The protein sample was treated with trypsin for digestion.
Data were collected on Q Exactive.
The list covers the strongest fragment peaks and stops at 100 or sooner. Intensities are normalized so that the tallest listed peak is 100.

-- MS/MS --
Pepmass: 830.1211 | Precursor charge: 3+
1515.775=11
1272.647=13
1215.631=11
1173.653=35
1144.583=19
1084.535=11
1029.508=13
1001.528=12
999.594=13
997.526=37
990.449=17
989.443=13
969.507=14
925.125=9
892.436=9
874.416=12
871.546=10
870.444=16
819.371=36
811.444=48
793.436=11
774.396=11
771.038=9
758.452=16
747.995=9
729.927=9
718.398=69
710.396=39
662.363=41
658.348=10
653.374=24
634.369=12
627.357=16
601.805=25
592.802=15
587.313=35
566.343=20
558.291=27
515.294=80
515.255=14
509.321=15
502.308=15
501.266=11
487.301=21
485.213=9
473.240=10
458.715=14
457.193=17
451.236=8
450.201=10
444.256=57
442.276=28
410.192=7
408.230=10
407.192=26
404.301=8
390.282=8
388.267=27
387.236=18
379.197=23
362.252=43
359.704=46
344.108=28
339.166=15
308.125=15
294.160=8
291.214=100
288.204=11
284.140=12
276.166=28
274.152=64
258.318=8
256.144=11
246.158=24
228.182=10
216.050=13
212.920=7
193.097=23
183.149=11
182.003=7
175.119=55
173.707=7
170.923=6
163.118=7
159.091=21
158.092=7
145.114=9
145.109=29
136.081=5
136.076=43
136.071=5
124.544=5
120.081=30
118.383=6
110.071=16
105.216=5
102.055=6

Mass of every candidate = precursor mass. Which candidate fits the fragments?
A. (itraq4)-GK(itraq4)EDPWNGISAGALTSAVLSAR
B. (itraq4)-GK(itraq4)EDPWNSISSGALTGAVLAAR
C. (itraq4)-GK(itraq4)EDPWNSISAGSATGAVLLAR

(B)

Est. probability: 0.99
Fragment annotation: 102.06 Imm-E, 145.11 whole tag, 158.09 y1-NH3, 159.09 Imm-W, 175.12 y1, 246.16 y2, 359.70 b4 2+, 408.23 b5 2+, 485.21 internal-PWNS, 501.27 b6 2+, 558.29 b7 2+, 592.80 b8-H2O 2+, 601.81 b8 2+, 658.35 b9 2+, 718.40 b4, 758.45 y8, 871.55 y9, 999.59 y11, 1001.53 b6, 1173.65 y13